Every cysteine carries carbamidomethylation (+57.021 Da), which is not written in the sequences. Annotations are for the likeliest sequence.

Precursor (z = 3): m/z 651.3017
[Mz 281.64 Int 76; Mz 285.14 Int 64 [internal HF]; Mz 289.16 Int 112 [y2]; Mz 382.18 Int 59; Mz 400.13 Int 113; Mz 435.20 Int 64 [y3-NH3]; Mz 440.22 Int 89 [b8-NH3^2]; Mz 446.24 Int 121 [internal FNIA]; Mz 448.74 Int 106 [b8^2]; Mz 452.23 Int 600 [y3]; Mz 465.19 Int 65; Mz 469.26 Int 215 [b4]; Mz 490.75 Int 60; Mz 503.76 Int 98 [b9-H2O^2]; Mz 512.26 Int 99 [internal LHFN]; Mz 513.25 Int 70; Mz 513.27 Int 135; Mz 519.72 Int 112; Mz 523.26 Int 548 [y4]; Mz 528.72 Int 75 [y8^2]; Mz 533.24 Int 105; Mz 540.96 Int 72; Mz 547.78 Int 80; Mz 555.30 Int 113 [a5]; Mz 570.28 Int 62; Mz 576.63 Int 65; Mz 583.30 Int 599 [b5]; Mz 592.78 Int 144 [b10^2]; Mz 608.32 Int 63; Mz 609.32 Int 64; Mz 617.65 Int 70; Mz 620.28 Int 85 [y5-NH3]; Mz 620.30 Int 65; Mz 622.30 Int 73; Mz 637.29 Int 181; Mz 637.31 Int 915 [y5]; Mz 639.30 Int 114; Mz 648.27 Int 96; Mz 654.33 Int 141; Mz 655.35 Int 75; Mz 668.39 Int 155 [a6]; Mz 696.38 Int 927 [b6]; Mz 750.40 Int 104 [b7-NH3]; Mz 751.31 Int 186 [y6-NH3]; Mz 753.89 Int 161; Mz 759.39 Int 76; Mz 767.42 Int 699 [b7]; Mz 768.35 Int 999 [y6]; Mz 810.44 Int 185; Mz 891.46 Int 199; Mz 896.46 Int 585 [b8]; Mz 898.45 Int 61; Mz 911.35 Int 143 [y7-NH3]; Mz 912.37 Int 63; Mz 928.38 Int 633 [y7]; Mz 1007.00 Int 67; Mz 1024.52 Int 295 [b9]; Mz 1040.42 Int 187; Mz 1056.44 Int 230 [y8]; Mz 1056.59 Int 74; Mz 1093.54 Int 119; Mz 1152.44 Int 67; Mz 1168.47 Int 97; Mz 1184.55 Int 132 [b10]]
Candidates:
  ALHFNIAEQCMNAYNR - 99%
Mods: only the fixed ones; Elemental formula: C83H126N26O25S2; Explained intensity: 73%; Bond coverage: 11 of 15; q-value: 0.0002; Neutral mass: 1950.883 Da; Termini: one end was not made by the enzyme; Order taken from the database: A1-F4, N15-R16

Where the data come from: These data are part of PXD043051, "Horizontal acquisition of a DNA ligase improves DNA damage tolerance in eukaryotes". The sample material stems from Adineta vaga. Sample conditions: material: whole animal soluble protein extract. Protease for the digest: trypsin. The measurements were made on timsTOF Pro.